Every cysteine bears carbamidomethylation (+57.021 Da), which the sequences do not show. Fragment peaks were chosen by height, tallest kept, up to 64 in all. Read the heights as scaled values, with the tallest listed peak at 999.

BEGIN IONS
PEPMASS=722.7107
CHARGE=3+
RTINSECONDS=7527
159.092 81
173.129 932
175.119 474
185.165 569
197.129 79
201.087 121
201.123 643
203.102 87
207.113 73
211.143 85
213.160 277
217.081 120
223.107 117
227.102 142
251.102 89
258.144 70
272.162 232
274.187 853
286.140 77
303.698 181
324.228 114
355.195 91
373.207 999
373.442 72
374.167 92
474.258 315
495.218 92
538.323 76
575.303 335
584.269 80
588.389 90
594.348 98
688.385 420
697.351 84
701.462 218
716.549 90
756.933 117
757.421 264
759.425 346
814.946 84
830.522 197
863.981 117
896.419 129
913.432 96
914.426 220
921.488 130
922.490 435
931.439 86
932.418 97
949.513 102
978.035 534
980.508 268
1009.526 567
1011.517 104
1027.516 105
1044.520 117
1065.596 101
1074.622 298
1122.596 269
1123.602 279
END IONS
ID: SLAEGSGLSEIISYALTTPEK
How sure: almost certain
Modified residues: none; Chemical formula: C95H156N22O35; Theoretical neutral mass: 2165.1103 Da; Precursor mass error: -0.0 ppm; Explained intensity: 52%; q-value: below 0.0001; Organism: Streptococcus mutans; Precursor neutral mass: 2165.110 Da; Residues the ladder does not order: S1-L2, E4-E10, P19-K21
Annotated peaks:
373.207	y3
474.258	y4
575.303	y5
688.385	y6
759.425	y7
922.490	y8
1009.526	y9
1122.596	y10
201.123	b2
272.162	b3
931.439	b10
1044.520	b11
258.144	y2-H2O
355.195	y3-H2O
584.269	b7-H2O
697.351	b8-H2O
913.432	b10-H2O
173.129	a2
201.087	int. AE
203.102	int. TT
217.081	int. SE
223.107	int. SY-CO
227.102	int. PE
251.102	int. SY
1123.602	y10 isotope

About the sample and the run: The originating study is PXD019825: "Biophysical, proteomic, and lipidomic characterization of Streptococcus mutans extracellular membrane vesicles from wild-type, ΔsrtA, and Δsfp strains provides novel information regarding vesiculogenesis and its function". Biological source: Streptococcus mutans serotype C. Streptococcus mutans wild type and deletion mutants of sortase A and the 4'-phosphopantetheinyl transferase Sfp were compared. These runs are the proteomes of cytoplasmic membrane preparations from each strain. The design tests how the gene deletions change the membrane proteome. The sample: material: cytoplasmic membrane; medium: Terleckyj defined medium; genotype: srtA deletion. The protein sample was treated with trypsin for digestion. Data acquired on Q Exactive HF.